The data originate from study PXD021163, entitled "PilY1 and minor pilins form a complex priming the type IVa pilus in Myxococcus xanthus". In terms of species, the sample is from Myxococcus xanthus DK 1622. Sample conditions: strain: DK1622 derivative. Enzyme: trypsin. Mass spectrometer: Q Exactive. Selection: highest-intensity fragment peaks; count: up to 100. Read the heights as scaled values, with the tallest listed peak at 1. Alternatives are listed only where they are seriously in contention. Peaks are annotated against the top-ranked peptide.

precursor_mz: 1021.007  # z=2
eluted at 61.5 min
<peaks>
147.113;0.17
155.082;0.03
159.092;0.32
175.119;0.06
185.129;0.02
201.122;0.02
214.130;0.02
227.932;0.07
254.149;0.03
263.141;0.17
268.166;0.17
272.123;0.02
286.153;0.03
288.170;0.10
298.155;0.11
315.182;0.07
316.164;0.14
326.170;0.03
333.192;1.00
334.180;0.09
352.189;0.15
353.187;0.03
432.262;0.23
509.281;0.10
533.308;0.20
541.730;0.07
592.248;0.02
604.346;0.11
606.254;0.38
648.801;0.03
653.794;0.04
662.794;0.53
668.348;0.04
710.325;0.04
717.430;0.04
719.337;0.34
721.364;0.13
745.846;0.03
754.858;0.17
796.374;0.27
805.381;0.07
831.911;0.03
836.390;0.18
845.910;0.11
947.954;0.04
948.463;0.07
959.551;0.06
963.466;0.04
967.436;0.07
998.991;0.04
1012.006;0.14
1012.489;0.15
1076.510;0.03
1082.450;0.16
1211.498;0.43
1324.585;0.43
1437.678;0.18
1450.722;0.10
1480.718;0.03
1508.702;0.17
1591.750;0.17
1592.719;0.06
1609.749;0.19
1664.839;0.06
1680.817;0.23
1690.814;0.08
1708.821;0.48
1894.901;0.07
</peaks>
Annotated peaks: 147.113 y1; 333.192 y2; 432.262 y3; 533.308 y4; 604.346 y5; 717.430 y6; 959.551 y8; 214.130 b2; 509.281 b5; 721.364 b7; 836.390 b8; 967.436 b9; 1082.450 b10; 541.730 b10^2; 1211.498 b11; 606.254 b11^2; 1324.585 b12; 662.794 b12^2; 1437.678 b13; 719.337 b13^2; 1508.702 b14; 754.858 b14^2; 1609.749 b15; 805.381 b15^2; 1708.821 b16; 1894.901 b17; 947.954 b17^2; 315.182 y2-H2O; 316.164 y2-NH3; 653.794 b12-H2O^2; 745.846 b14-H2O^2; 1591.750 b15-H2O; 1592.719 b15-NH3; 796.374 b15-H2O^2; 1690.814 b16-H2O; 845.910 b16-H2O^2; 1480.718 a14; 1680.817 a16; 1012.006 precursor-H2O^2; 1012.489 precursor-NH3^2; 155.082 internal-GP; 185.129 internal-LA; 201.122 internal-TV; 286.153 internal-VW; 159.092 imm. W; 948.463 b17^2 iso1
Possible peptides: {"RGPPTPDDMDELLATVWK": "high, 99%"}
Elemental formula: C90H141N23O29S
Monoisotopic mass: 2039.9986 Da
Matched intensity: 85%
Bonds covered: 13 of 17
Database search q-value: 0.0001
Protein match: Cyclic nucleotide-binding domain protein (MXAN_6248, Q1CYZ6)
Location: 321-338
Organism: Myxococcus xanthus
Observed mass: 2039.999 Da
Stretches of unproven order: R1-G2, P3-T5, P6-D7